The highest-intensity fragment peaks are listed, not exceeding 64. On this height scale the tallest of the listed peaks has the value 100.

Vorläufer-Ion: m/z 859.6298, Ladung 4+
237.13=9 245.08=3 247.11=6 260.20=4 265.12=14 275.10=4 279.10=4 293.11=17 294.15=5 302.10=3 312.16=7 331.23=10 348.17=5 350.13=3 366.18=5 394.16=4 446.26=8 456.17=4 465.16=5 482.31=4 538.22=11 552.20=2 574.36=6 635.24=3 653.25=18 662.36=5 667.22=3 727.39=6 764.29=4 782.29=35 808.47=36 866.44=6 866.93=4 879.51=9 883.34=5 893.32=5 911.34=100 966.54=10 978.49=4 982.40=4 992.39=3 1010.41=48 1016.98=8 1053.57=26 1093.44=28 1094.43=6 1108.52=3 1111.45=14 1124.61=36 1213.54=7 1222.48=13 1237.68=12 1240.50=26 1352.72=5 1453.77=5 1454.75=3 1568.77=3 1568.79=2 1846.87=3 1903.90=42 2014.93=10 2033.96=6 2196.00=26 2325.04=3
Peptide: HVEGDDEEVTEYEGDYDTDIASSAPHKDALK
Est. probability: 0.99
Modifications: none
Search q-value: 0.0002
Precursor neutral mass: 3434.490 Da
Fragment annotation: 911.34 is b8+, 1010.41 is b9+, 1903.90 is y18+, 1124.61 is y11+, 808.47 is y7+, 782.29 is b7+, 1093.44 is b10-H2O+, 1240.50 is b11+, 2196.00 is y20+, 1053.57 is y10+, 653.25 is b6+, 293.11 is int. EY, 1111.45 is b10+, 265.12 is int. EY-CO, 1222.48 is b11-H2O+, 1237.68 is y12+, 538.22 is b5+, 331.23 is y3+, 966.54 is y9+, 2014.93 is y19-H2O+, 879.51 is y8+, 237.13 is b2+, 446.26 is y4+, 1016.98 is y19++, 1213.54 is y22++, 727.39 is y14++, 574.36 is y5+, 866.44 is y16++, 662.36 is int. PHKDAL, 893.32 is b8-H2O+, 348.17 is b3-H2O+, 883.34 is a8+, 366.18 is b3+, 1352.72 is y13+, 465.16 is int. YEGD, 1453.77 is y14+, 456.17 is b8++, 275.10 is int. EY-H2O, 260.20 is y2+, 279.10 is int. DY, 764.29 is b7-H2O+, 394.16 is int. TEY, 2325.04 is y21+, 635.24 is b6-H2O+, 245.08 is int. DE, 302.10 is int. EGD, 350.13 is int. YEG, 1846.87 is y17+, 992.39 is b9-H2O+, 1568.79 is y15+

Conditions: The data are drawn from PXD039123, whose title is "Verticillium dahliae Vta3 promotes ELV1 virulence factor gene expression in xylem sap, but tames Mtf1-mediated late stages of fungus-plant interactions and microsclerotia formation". The biological material was derived from Verticillium dahliae JR2. The sample: strain: JR2; material: mycelium; medium: potato dextrose medium; time: 5 days growth; extract: GFP-Trap pull-down eluate. The proteins were cleaved with trypsin. The experiment used Q Exactive HF as its mass spectrometer. Charge deconvolution was applied to those fragments whose charge was readable.